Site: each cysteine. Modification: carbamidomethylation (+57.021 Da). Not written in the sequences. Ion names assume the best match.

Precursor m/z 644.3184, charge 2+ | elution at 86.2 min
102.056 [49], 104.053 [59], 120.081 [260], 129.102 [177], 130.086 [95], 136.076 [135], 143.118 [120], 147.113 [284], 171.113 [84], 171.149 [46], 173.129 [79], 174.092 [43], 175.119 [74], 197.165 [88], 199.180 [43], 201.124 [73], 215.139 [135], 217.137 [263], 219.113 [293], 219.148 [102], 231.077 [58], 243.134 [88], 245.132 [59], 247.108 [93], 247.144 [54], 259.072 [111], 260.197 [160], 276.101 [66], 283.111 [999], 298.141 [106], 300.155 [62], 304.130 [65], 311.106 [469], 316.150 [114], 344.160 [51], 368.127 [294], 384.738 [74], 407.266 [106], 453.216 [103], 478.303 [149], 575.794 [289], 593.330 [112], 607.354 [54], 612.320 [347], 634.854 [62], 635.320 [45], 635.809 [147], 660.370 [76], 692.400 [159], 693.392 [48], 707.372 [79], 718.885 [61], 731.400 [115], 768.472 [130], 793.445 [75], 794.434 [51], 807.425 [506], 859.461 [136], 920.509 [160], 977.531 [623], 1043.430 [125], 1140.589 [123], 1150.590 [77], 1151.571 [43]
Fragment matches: 283.111 [a2] | 977.531 [y9] | 807.425 [y7] | 311.106 [b2] | 612.320 [prec-CH4SO 2+] | 368.127 [b3] | 219.113 [int(AF)] | 147.113 [y1] | 120.081 [immonium F] | 129.102 [y1-H2O] | 260.197 [y2] | 920.509 [y8] | 692.400 [y6] | 478.303 [y4] | 635.809 [prec-NH3 2+] | 136.076 [immonium Y] | 1140.589 [y10] | 143.118 [int(GI-CO)] | 593.330 [y5] | 407.266 [y3] | 130.086 [y1-NH3] | 247.108 [b2-CH4SO] | 171.113 [int(GI)] | 304.130 [b3-CH4SO] | 104.053 [immonium M]
Top candidate: M(+15.99)YGIDVDAFLK (99%)
Theoretical neutral mass: 1286.6217 Da
Precursor mass error: +0.4 ppm
Share of listed intensity explained: 64%
Bonds covered: 10 of 10
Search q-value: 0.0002
Protein: Myo-1 (WBGene00117765, A0A2A6B5H4)
Organism: Pristionchus pacificus
Neutral mass: 1286.622 Da
Order not fixed by the main ion series: none

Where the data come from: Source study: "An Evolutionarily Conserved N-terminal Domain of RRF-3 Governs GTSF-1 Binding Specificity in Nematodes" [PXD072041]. The study covers Caenorhabditis briggsae and Pristionchus pacificus. Sample conditions: material: whole animals (gravid adults); genotype: wild type; treatment: IgG control (rabbit IgG); time: adult; extract: immunoprecipitation. Digestion of the proteins employed trypsin. Instrument and fragmentation method: Q Exactive Plus, HCD.